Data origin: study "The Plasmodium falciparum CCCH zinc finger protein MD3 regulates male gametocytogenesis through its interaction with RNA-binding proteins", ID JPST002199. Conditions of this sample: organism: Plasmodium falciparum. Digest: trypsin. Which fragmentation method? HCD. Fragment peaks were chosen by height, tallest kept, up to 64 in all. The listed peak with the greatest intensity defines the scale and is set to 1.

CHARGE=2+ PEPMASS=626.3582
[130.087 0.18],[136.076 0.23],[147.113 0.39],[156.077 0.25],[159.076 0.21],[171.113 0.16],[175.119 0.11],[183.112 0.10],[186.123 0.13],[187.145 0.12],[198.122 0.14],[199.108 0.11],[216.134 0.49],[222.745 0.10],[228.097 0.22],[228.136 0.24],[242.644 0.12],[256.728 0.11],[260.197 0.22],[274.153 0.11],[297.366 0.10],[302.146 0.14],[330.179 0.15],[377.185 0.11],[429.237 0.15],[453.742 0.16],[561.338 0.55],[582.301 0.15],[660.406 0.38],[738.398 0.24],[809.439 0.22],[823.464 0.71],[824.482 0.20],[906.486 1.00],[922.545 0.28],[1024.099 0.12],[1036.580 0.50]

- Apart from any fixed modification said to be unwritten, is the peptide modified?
  No, nothing to report.

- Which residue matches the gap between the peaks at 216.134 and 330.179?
  The interval measures 114.045 and matches asparagine (N), residue mass 114.043.

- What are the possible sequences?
  SKNVYVGPFIK (very high)

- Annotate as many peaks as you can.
    130.087 y_1-NH3+
  136.076 imm Y
  147.113 y_1+
  198.122 b_2-H2O+
  199.108 b_2-NH3+
  216.134 b_2+
  260.197 y_2+
  330.179 b_3+
  377.185 internal NVY
  561.338 y_5+
  660.406 y_6+
  823.464 y_7+
  922.545 y_8+
  1036.580 y_9+

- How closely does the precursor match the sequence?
  A theoretical m/z of 626.3584 puts the error at -0.4 ppm.